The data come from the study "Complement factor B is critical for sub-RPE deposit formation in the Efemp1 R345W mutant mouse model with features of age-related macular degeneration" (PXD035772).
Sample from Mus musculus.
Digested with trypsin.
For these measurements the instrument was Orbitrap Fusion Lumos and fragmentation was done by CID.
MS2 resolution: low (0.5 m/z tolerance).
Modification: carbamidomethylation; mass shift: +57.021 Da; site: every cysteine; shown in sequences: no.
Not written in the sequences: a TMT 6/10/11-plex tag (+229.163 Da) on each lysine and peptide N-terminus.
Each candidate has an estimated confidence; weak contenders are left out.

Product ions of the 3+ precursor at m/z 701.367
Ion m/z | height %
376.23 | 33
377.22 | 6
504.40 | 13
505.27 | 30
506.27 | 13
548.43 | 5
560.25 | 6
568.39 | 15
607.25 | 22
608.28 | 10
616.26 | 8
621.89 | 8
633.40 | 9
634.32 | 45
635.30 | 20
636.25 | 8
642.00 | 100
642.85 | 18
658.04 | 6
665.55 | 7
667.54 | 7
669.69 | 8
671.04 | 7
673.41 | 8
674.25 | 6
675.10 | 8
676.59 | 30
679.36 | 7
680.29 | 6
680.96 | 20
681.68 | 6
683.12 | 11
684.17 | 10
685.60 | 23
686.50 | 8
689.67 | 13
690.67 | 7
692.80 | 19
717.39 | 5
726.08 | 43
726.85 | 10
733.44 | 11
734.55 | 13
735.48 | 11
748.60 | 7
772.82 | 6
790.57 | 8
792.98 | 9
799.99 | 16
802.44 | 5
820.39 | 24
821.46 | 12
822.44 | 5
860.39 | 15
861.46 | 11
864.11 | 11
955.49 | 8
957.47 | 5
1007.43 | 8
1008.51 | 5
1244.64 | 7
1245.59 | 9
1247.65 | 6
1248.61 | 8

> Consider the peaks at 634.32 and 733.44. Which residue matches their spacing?
The spacing comes out at 99.12. That corresponds to valine (V), residue mass 99.07.

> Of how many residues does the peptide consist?
14 residues in total.

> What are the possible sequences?
FETPGVM[Oxidation]QFSVEEK (confident)

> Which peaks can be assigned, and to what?
376.23 is y1; 377.22 is b1; 504.40 is b7^2+; 505.27 is y2; 548.43 is y7^2+; 568.39 is b8^2+; 607.25 is b3; 608.28 is b3 M+1; 616.26 is y3-H2O; 621.89 is y8^2+; 634.32 is y3; 635.30 is y3 M+1; 642.00 is b9^2+; 685.60 is b10^2+; 726.08 is b11-H2O^2+; 733.44 is y4; 748.60 is y11^2+; 802.44 is y5-H2O; 820.39 is y5; 821.46 is y5 M+1; 860.39 is b6; 864.11 is b13^2+; 1007.43 is b7; 1008.51 is b7 M+1

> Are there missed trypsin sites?
There are none.